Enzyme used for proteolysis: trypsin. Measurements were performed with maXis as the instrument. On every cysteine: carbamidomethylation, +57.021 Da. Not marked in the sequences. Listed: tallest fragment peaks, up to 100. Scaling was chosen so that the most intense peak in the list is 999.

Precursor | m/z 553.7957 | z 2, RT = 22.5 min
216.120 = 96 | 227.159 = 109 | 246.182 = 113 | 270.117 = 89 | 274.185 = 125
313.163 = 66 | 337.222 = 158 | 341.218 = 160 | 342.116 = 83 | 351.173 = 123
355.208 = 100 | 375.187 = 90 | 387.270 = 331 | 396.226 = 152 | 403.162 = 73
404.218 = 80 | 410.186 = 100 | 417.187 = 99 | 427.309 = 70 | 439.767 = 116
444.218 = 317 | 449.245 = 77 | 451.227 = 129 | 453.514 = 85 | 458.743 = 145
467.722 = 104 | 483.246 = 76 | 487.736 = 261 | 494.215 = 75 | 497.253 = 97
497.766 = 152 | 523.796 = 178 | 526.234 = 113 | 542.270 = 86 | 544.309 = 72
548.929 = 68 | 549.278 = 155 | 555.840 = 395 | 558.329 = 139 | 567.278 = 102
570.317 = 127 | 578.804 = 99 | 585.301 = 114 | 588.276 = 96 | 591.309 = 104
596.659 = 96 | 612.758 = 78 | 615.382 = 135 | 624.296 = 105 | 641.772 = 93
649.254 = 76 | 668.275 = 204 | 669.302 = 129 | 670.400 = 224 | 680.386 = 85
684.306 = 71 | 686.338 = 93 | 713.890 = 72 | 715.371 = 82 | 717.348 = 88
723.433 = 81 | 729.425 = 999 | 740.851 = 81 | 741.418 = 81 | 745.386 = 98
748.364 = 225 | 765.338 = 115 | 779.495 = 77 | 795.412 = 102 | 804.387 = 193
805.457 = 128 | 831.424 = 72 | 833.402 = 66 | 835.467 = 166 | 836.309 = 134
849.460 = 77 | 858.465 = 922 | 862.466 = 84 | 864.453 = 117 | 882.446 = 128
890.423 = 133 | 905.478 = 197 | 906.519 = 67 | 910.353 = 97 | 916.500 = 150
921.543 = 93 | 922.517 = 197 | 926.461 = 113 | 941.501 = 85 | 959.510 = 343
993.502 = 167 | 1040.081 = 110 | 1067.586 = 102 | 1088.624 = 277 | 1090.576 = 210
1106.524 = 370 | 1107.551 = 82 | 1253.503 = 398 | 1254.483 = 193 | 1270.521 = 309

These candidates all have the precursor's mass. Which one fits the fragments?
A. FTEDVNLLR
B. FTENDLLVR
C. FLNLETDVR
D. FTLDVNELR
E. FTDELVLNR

Answer: B (FTENDLLVR).

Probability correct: 0.99
Peaks accounted for: 274.185 = y(2); 387.270 = y(3); 615.382 = y(5); 729.425 = y(6); 833.402 = b(7); 858.465 = y(7); 941.501 = y(8)-18; 959.510 = y(8)